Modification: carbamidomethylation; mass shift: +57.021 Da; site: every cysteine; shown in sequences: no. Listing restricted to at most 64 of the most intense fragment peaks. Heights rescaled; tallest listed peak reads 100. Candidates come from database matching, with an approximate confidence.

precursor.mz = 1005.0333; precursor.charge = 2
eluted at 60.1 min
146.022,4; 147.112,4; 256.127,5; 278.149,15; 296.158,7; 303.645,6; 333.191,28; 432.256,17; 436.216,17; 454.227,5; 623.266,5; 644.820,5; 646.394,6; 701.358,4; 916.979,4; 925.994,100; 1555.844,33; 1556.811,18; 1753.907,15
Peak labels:
147.112  y1
333.191  y2
432.256  y3
646.394  y5
1555.844  y13
1753.907  y15
925.994  y16++
256.127  b3
454.227  b5
916.979  y16-H2O++
436.216  b5-H2O
278.149  PPT-H2O internal
296.158  PPT internal
623.266  PPTPDD internal
Likeliest peptide: TGPPTPDDLDQLLTLVWK (confidence 90%)
Theoretical neutral mass: 2008.0517 Da; Error: +0.2 ppm; Explained intensity: 88%; Bonds covered: 7 of 17; Precursor neutral mass: 2008.052 Da

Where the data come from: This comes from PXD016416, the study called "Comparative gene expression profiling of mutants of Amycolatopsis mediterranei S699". Derived from Amycolatopsis mediterranei S699. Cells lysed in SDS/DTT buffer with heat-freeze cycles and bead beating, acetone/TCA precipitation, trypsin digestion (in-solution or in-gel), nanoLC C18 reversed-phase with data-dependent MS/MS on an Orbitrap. Conditions of this sample: material: cells. The sample was digested using trypsin. Mass spectrometer used: Q Exactive.